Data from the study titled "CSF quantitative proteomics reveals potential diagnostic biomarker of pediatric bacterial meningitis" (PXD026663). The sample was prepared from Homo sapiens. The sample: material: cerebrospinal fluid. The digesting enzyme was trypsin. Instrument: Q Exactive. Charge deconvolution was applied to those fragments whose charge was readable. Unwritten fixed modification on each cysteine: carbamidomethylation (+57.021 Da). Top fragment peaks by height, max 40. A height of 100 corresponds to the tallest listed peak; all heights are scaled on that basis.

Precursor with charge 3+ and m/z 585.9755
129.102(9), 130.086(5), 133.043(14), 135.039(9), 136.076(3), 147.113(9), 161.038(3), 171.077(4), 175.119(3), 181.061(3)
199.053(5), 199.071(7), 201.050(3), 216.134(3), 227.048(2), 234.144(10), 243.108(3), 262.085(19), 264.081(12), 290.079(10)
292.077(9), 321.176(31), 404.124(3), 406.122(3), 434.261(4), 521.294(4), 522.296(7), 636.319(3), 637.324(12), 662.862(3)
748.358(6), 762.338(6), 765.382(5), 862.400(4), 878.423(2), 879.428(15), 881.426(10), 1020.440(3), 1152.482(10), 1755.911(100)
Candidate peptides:
* ARRPESALLGGSEAGER (0.60)
Fragment ions: 1755.911 = p+; 762.338 = y_8+; 175.119 = y_1+; 662.862 = b_13++